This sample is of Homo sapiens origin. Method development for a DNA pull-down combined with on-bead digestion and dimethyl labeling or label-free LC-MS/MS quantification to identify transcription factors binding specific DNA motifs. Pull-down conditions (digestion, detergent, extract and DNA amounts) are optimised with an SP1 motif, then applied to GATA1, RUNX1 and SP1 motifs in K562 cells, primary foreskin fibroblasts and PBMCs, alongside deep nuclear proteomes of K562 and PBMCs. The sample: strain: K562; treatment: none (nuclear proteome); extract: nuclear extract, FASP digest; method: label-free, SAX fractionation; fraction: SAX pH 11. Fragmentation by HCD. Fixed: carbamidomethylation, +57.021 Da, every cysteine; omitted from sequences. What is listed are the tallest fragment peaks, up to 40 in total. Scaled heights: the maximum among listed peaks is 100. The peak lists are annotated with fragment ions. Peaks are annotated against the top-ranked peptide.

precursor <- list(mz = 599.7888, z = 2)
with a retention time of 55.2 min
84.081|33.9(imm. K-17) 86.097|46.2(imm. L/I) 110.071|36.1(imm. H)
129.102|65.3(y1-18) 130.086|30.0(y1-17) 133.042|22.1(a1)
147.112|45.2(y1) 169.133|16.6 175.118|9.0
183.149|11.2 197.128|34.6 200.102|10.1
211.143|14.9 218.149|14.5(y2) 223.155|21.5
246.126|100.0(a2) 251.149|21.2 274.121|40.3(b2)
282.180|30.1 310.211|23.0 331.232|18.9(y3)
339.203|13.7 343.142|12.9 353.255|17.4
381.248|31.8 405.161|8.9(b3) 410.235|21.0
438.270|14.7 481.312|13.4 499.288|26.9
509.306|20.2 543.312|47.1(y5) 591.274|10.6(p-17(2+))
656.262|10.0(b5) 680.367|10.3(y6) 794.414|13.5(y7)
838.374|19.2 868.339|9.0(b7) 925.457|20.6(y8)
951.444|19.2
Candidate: CLMNHPDLAK
Reliability: 99%
Molecular formula: C50H83N15O15S2
Calculated mass: 1197.5634 Da
Precursor mass error: -0.3 ppm
Bonds covered: 7 of 9